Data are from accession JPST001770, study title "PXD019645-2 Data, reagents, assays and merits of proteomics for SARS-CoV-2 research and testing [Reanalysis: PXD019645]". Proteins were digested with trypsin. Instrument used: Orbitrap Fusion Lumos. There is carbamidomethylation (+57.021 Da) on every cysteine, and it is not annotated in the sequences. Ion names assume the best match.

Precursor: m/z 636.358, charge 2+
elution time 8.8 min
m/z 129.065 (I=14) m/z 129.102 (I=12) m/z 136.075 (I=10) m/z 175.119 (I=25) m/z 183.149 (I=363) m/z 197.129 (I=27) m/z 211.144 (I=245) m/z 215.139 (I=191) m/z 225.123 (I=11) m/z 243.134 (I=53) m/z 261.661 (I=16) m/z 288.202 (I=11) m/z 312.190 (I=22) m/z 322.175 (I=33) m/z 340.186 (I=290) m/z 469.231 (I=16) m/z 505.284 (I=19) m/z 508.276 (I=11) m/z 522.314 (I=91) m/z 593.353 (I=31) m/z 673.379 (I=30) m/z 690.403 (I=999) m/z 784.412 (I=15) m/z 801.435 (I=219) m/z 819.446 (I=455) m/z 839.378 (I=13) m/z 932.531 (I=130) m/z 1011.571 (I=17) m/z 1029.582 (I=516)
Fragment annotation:
y1 +R	175.12
y2 +L	288.20
y4 +PH	522.31
y5 +A	593.35
y6 +P	690.40
y7 +E	819.45
y8 +I	932.53
y9 +P	1029.58
b2 +EI	243.13
b3 +P	340.19
y4-17	505.28
y6-17	673.38
y7-18	801.44
y9-18	1011.57
b2-18	225.12
b3-18	322.18
a2	215.14
a3	312.19
int IP-28	183.15
int IP	211.14
int PIEPA	508.28
Suggested sequence: EIPIEPAPHLR (prob. 99%)
Modified residues: none
Formula: C58H94N16O16
Explained intensity: 97%
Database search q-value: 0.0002
Order not fixed by the main ion series: E1-I2, P8-H9